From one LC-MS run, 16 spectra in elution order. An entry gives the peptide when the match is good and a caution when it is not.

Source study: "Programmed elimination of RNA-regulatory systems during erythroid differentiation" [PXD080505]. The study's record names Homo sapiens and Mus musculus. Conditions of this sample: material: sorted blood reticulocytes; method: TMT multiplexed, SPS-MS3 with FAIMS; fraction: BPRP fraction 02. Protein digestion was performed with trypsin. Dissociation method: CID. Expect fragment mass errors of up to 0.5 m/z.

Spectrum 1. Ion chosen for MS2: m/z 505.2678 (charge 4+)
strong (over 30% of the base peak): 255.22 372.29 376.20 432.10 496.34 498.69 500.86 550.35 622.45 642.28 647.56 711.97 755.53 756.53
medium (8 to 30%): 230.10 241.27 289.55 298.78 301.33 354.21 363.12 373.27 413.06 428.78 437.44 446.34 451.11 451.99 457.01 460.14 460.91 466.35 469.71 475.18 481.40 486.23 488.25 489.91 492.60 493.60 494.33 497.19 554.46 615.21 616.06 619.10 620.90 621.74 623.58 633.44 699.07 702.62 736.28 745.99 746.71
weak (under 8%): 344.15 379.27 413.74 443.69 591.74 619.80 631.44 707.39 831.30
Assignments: no ion series assigned
Best candidate: no peptide assigned
Precursor neutral mass: 2017.042 Da

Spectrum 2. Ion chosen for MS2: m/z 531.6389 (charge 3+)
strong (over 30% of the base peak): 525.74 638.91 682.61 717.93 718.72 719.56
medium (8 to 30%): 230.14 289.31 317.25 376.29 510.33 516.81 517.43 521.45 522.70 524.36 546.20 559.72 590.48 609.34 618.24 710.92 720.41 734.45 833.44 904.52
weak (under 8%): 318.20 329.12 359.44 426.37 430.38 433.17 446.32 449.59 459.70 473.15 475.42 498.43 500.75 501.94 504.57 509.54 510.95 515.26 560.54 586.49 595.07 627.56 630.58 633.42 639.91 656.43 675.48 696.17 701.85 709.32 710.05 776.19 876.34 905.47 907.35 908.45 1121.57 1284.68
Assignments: no ion series assigned
Best candidate: no confident match
Precursor neutral mass: 1591.895 Da

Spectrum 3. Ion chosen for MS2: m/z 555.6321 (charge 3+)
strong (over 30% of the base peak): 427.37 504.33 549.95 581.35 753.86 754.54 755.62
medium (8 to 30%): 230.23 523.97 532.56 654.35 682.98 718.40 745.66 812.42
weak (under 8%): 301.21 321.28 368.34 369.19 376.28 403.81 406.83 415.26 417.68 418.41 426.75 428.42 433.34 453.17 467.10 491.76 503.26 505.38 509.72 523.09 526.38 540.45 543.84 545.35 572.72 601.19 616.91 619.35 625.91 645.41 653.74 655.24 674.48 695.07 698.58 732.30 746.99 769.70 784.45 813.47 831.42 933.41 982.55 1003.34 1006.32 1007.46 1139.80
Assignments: 376.28 = y1 +K[+229.1629], 433.34 = y2 +G, 504.33 = y3 +A, 619.35 = y4 +D, 732.30 = y5 +L, 831.42 = y6 +V, 625.91 = y9(2+) +HME[+21.9819], 682.98 = y10(2+) +N, 467.10 = b6(2+), 523.97 = b7(2+) +L, 581.35 = b8(2+) +D, 645.41 = b10(2+) +AG, 549.95 = precursor-18(3+), 505.38 = y3 13C
Best candidate: [+229.1629]-ANHMEVLDAGK[+229.1629] with a sodium ion in place of a proton (+21.982 Da) (unlocalised)
ID confidence: high
Other contenders: none found
Protein match: Purine nucleoside phosphorylase (Pnp, P23492)
Precursor neutral mass: 1663.874 Da

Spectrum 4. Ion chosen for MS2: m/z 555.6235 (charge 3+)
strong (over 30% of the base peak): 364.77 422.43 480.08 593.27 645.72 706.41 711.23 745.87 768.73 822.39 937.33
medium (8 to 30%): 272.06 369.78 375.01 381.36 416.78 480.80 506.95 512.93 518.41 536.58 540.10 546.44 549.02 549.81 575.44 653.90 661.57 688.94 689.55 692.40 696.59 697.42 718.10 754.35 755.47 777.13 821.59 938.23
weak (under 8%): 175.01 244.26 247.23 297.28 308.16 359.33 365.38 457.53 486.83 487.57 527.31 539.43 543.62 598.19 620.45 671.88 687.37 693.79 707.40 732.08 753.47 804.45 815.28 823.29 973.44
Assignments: 175.01 = y1 +R, 359.33 = y3 +AL, 593.27 = y5 +PH, 297.28 = y5(2+), 706.41 = y6 +I, 422.43 = y7(2+) +D[+21.9819], 661.57 = y11(2+), 620.45 = b3 +[+229.1629]-NLY, 822.39 = b5 +SD, 536.58 = b7(2+) +D[+21.9819]I, 653.90 = b9(2+) +PH, 689.55 = b10(2+) +A, 745.87 = b11(2+) +L, 804.45 = b5-18, 480.08 = y8(2+) or b6(2+), 549.81 = precursor-18(3+), 823.29 = b5 13C
Best candidate: [+229.1629]-NLYSDDIPHALR, carrying a sodium ion in place of a proton (+21.982 Da) at an undetermined site
ID confidence: high
Other contenders: none found
Protein match: Eukaryotic translation initiation factor 3 subunit E (EIF3E, P60228)
Precursor neutral mass: 1663.849 Da

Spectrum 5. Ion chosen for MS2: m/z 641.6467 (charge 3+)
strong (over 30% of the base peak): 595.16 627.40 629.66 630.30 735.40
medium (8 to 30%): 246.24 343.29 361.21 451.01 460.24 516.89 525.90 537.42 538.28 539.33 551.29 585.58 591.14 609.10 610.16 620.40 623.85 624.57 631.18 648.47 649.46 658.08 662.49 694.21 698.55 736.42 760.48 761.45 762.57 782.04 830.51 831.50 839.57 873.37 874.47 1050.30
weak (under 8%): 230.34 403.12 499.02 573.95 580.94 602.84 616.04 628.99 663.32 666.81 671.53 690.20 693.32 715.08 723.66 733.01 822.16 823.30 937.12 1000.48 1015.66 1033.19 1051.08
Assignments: 246.24 = y2 +AR, 361.21 = y3 +D, 460.24 = y4 +V, 648.47 = y6 +GM, 735.40 = y7 +S, 525.90 = y10(2+) +NNS, 343.29 = b1 +[+229.1629]-I, 760.48 = b5, 873.37 = b6 +I, 551.29 = b8(2+) +NN, 595.16 = b9(2+) +S, 666.81 = b11(2+) +SG, 839.57 = b14(2+) +MVD, 630.30 = y6-18, 516.89 = y10-18(2+), 629.66 = b10-18(2+), 658.08 = b11-18(2+), 830.51 = b14-18(2+), 782.04 = b13(2+) or y15-18(2+), 631.18 = y6-18 13C, 736.42 = y7 13C, 874.47 = b6 13C
Best candidate: [+229.1629]-INMN[+0.9840]GINNSSGMVDAR
ID confidence: high
Other contenders: [+229.1629]-IN[+0.9840]MNGINNSSGMVDAR (very low)
The fragments leave the site open.
Elemental formula: C74[13C]4H132N23[15N]O28S2
Error: -0.3 ppm
Precursor neutral mass: 1921.918 Da
Residues the ladder does not order: N2-G5, A15-R16

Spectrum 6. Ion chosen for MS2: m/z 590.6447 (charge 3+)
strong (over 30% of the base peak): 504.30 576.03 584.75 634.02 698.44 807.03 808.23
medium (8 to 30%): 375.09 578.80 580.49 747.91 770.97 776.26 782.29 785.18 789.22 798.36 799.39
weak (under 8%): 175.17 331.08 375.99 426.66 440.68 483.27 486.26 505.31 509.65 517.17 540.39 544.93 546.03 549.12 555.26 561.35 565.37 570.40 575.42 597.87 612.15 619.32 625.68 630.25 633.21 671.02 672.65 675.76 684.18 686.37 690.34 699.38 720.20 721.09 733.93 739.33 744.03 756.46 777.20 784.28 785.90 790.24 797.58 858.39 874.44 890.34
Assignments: no ion series assigned
Best candidate: no peptide assigned
Precursor neutral mass: 1768.912 Da

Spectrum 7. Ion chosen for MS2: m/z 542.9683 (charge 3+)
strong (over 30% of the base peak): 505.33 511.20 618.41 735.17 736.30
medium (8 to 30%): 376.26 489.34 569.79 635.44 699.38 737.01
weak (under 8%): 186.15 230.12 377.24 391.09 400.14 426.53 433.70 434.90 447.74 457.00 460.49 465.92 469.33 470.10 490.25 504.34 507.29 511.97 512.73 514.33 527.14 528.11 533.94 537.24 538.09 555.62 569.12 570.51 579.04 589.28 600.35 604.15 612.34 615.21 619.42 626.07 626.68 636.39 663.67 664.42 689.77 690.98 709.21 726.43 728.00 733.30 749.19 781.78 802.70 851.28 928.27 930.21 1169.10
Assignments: 376.26 = y1 +K[+229.1629], 489.34 = y2 +I, 618.41 = y3 +E, 505.33 = b7(2+), 569.79 = b8(2+) +E, 600.35 = y3-18, 537.24 = precursor-18(3+), 377.24 = y1 13C, 490.25 = y2 13C, 619.42 = y3 13C
Best candidate: [+229.1629]-AC[+57.0215]QVALDEIK[+229.1629] and a sodium ion in place of a proton (+21.982 Da), position not fixed by the fragments
ID confidence: high
Other contenders: none found
Precursor neutral mass: 1625.883 Da

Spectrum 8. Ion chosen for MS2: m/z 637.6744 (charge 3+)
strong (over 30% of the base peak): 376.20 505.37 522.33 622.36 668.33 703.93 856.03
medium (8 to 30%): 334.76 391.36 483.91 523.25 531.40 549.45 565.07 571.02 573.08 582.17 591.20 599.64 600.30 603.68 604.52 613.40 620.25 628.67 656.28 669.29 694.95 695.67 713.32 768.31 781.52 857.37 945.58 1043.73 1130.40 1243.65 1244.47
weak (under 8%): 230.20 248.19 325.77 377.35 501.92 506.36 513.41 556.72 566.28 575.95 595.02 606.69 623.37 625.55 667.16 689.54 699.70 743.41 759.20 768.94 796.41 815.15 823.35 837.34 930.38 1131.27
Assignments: 376.20 = y1 +K[+229.1629], 505.37 = y2 +E, 668.33 = y3 +Y, 334.76 = y3(2+), 781.52 = y4 +L, 391.36 = y4(2+), 483.91 = y6(2+) +GQ, 549.45 = y7(2+) +M, 599.64 = y8(2+) +T, 656.28 = y9(2+) +L, 743.41 = y11(2+) +SS, 856.03 = y13(2+) +PQ, 600.30 = b6, 713.32 = b7 +L, 945.58 = b9 +TM, 501.92 = b10(2+) +G, 1130.40 = b11 +Q, 1243.65 = b12 +L, 622.36 = b12(2+), 703.93 = b13(2+) +Y, 768.31 = b14(2+) +E, 582.17 = b6-18, 796.41 = b8-18, 556.72 = b11-18(2+), 613.40 = b12-18(2+), 694.95 = b13-18(2+), 377.35 = y1 13C, 506.36 = y2 13C, 669.29 = y3 13C, 1131.27 = b11 13C, 1244.47 = b12 13C
Best candidate: TVPQSSLTMGQLYEK[+229.1629]
ID confidence: very high
Other contenders: none found
Elemental formula: C81[13C]4H140N19[15N]O27S
Error: -0.4 ppm
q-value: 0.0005
Protein match: Gamma-aminobutyric acid receptor-associated protein-like 2 (GABARAPL2, P60520)
Precursor neutral mass: 1910.001 Da
Residues the ladder does not order: T1-V2, P3-Q4

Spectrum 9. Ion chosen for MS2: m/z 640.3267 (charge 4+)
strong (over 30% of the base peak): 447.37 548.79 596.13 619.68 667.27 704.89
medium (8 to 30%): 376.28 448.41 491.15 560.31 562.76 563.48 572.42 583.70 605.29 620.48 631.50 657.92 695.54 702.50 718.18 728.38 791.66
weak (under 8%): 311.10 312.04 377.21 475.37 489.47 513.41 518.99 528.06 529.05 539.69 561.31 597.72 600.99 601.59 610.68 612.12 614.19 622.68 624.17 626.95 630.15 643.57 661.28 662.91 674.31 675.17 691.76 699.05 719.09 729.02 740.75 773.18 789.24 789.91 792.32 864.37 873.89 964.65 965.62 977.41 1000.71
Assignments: 376.28 = y1 +K[+229.1629], 447.37 = y2 +A, 631.50 = y4 +AI, 702.50 = y5 +A, 718.18 = y12(2+), 791.66 = y13(2+) +F, 864.37 = b5, 977.41 = b6 +I, 562.76 = b7(2+) +F, 572.42 = b3-18, 475.37 = a2, 377.21 = y1 13C, 448.41 = y2 13C
Best candidate: [+229.1629]-WSSC[+57.0215]NIFSTQDHAAAAIAK[+229.1629] with a sodium ion in place of a proton (+21.982 Da); the site is not settled
ID confidence: high
Other contenders: none found
Precursor neutral mass: 2557.278 Da

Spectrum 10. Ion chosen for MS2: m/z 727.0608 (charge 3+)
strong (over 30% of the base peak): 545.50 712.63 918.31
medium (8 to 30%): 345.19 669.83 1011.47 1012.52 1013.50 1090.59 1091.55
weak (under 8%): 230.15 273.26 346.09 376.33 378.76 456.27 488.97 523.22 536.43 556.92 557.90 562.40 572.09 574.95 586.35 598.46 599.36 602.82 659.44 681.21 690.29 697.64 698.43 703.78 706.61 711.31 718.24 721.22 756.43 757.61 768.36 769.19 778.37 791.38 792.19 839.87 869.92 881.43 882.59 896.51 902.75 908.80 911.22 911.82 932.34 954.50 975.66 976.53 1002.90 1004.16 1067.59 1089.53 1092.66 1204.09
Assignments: no ion series assigned
Best candidate: no reliable match
Precursor neutral mass: 2178.161 Da

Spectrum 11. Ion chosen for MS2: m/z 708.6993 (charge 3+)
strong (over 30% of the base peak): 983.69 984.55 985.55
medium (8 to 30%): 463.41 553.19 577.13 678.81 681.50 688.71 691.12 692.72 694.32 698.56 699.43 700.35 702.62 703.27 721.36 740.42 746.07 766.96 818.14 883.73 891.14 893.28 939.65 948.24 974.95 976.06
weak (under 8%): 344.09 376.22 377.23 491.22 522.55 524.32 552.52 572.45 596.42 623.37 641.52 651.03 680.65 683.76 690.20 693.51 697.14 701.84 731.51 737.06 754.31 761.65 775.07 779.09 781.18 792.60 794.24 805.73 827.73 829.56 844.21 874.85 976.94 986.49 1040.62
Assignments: 376.22 = y1 +K[+229.1629], 463.41 = y2 +S, 740.42 = y4 +YN, 766.96 = y11(2+), 891.14 = y13(2+) +FT, 491.22 = b2 +[+229.1629]-NF
Best candidate: [+229.1629]-NFTEVLSPNMYNSK[+229.1629] plus a sodium ion in place of a proton (+21.982 Da), site not determined
ID confidence: high
Other contenders: none found
Protein match: Threonine--tRNA ligase 2, cytoplasmic (Tars3, Q8BLY2)
Precursor neutral mass: 2123.076 Da

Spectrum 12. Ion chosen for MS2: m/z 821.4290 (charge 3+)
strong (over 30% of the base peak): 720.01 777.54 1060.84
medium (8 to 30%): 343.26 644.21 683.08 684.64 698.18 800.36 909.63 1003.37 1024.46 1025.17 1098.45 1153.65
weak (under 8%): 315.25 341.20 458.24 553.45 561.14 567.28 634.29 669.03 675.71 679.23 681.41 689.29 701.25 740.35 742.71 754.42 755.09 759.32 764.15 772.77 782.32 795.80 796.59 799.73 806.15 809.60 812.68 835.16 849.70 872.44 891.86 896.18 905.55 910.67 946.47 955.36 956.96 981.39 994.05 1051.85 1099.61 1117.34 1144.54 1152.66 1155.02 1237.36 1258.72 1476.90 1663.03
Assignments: 458.24 = y4, 644.21 = y6 +GE, 872.44 = y8 +VE, 1098.45 = y10 +PE, 684.64 = y12(2+) +IR, 720.01 = y13(2+) +A, 777.54 = y14(2+) +D, 835.16 = y15(2+) +D, 955.36 = y17(2+) +QL, 1060.84 = y19(2+) +PL, 343.26 = b1 +[+229.1629]-L, 553.45 = b3 +PL, 681.41 = b4 +Q, 909.63 = b6 +LD, 1024.46 = b7 +D, 683.08 = b10(2+) +AIR, 1144.54 = b19(2+), 315.25 = a1, 910.67 = b6 13C, 1099.61 = y10 13C
Best candidate: [+229.1629]-LPLQLDDAIRPEVEGEED[-18.0106]GR
ID confidence: very low
Other contenders: [+229.1629]-LPLQLDDAIRPEVEGEE[-18.0106]DGR (very low); [+229.1629]-LPLQLDDAIRPEVEGE[-18.0106]EDGR (very low)
The fragments leave the site open.
Precursor neutral mass: 2461.265 Da

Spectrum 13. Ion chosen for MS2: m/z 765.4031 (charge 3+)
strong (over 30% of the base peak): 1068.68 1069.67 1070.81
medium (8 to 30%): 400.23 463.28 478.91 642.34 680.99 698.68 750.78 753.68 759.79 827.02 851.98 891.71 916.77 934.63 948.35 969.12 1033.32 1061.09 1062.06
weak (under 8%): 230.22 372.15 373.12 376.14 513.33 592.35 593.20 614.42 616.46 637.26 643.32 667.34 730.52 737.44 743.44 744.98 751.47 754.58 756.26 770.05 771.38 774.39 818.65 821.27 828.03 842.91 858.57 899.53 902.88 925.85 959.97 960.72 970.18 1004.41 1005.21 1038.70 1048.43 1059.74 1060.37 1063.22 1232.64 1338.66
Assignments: 376.14 = y1 +K[+229.1629], 463.28 = y2 +S, 592.35 = y3 +E, 934.63 = y6 +LTQ, 1232.64 = y8 +FE[+21.9819], 698.68 = y9(2+) +Y, 827.02 = y11(2+) +EQ, 891.71 = y12(2+) +E, 948.35 = y13(2+) +L, 1004.41 = y14(2+) +L, 400.23 = b2 +[+229.1629]-GL, 513.33 = b3 +L, 642.34 = b4 +E, 771.38 = b5 +E, 899.53 = b6 +Q, 680.99 = b9(2+) +YFE[+21.9819], 737.44 = b10(2+) +L, 851.98 = b12(2+) +TQ, 916.77 = b13(2+) +E, 959.97 = b14(2+) +S, 842.91 = b12-18(2+), 614.42 = a4, 743.44 = a5, 643.32 = b4 13C
Best candidate: [+229.1629]-GLLEEQYFELTQESK[+229.1629] with a sodium ion in place of a proton (+21.982 Da) (unlocalised)
ID confidence: low
Other contenders: [+229.1629]-GILEEQYFELTQESK[+229.1629] with a sodium ion in place of a proton (+21.982 Da); the site is not settled (low)
Leucine and isoleucine cannot be told apart here.
Precursor neutral mass: 2293.187 Da

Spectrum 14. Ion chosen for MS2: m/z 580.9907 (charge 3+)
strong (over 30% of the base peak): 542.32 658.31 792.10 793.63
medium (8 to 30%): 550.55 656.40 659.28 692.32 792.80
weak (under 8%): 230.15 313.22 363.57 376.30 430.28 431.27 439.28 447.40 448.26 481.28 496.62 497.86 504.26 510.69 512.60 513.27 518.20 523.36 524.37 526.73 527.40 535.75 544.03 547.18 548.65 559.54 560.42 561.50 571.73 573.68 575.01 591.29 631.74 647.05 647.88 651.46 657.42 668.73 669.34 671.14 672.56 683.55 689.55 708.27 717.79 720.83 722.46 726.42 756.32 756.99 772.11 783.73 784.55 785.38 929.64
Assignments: no ion series assigned
Best candidate: no confident match
Precursor neutral mass: 1739.950 Da

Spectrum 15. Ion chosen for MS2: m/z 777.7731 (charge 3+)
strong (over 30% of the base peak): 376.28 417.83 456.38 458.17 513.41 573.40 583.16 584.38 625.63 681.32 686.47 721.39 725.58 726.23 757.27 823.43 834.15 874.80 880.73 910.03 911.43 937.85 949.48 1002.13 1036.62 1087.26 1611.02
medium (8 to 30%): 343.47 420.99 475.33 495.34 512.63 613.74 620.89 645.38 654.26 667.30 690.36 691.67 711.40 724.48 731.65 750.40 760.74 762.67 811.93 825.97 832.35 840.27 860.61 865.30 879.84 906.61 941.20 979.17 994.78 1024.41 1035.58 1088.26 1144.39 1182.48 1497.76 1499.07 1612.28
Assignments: 376.28 = y1 +K[+229.1629], 513.41 = y2 +H, 584.38 = y3 +A, 721.39 = y4 +H, 417.83 = y5(2+) +L, 949.48 = y6 +D, 475.33 = y6(2+), 1036.62 = y7 +S, 654.26 = y10(2+) +SAL, 711.40 = y11(2+) +L, 823.43 = y14(2+) +PGA, 879.84 = y15(2+) +L, 937.85 = y16(2+) +D, 625.63 = y16(3+), 458.17 = b2 +[+229.1629]-LD, 573.40 = b3 +D, 686.47 = b4 +L, 840.27 = b6 +PG, 420.99 = b6(2+), 911.43 = b7 +A, 1024.41 = b8 +L, 1182.48 = b10 +SA, 1497.76 = b13 +LSD, 1611.02 = b14 +L, 874.80 = b15(2+) +H, 910.03 = b16(2+) +A, 495.34 = y2-18, 645.38 = y10-18(2+)
Best candidate: [+229.1629]-LDDLPGALSALSDLHAHK[+229.1629]
ID confidence: very high
Other contenders: none found
Elemental formula: C98[13C]8H173N25[15N]2O31
Error: -1.1 ppm
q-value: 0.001
Precursor neutral mass: 2330.297 Da
Peptide ends: one end was not made by the enzyme
Residues the ladder does not order: L1-D2, P5-G6, S9-A10

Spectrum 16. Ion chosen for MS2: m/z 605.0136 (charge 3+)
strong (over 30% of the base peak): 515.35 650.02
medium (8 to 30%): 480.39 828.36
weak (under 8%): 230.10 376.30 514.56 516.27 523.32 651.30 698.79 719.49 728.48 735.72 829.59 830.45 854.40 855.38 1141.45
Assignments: no ion series assigned
Best candidate: none found
Precursor neutral mass: 1812.019 Da